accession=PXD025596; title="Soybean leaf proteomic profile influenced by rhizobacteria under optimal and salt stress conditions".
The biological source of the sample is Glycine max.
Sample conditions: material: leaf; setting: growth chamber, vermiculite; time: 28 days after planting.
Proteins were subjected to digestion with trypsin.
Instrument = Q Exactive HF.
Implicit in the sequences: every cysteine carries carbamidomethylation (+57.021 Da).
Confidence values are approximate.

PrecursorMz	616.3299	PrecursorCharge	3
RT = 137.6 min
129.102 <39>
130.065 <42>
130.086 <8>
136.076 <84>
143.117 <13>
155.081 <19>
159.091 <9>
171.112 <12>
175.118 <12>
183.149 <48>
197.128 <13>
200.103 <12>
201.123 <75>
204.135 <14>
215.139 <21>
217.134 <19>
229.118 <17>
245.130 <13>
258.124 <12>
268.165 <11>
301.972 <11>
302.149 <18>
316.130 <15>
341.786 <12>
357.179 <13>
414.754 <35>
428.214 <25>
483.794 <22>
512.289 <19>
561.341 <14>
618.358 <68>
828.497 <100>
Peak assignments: {"y8": 828.50, "immonium Y": 136.08, "a2": 201.12, "y6": 618.36, "y1-H2O": 129.10, "y8++": 414.75, "b4": 428.21, "internal GP": 155.08, "internal PF-CO": 217.13, "internal PLGPF": 512.29, "internal GPF": 302.15, "b2": 229.12, "internal WE": 316.13, "y5": 561.34, "y2": 204.14, "internal LG-CO": 143.12, "b3": 357.18, "internal PF": 245.13, "internal AW": 258.12, "internal LG": 171.11, "internal QA": 200.10, "internal PLG": 268.17, "immonium W": 159.09, "y1-NH3": 130.09}
Best match: DIQAWEYIPLGPFLGK (confidence 0.90)
Modifications: none | Formula: C90H131N19O23 | Calculated monoisotopic mass: 1845.9665 Da | Intensity explained: 79% | Observed mass: 1845.968 Da